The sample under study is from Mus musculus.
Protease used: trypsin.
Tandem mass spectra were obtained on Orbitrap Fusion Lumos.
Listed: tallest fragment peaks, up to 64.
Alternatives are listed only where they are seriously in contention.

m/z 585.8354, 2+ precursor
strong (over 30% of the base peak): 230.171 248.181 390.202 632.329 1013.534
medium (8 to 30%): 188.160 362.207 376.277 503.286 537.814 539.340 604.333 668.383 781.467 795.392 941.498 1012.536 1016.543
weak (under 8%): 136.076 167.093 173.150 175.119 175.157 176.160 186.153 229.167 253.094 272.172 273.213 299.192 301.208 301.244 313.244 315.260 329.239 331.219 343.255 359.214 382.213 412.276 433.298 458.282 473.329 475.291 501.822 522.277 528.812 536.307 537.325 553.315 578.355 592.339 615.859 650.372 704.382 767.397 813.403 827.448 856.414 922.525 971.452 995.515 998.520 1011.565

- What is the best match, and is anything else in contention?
  * LEFIEYK(+229.16) | 0.85
* something unlisted | 0.15

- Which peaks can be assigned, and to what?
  [(136.076, "immonium Y"), (230.171, "cleaved tag"), (362.207, "a3"), (376.277, "y1"), (390.202, "b3"), (475.291, "a4"), (503.286, "b4"), (539.340, "y2"), (604.333, "a5"), (632.329, "b5"), (650.372, "y3-H2O"), (668.383, "y3"), (767.397, "a6"), (781.467, "y4"), (795.392, "b6")]

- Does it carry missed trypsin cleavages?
  No site was missed.

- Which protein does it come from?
  E3 ubiquitin-protein ligase DTX3L (Dtx3l, Q3UIR3), residues 259 to 265.

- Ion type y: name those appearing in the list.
  y1, y2, y3 and y4.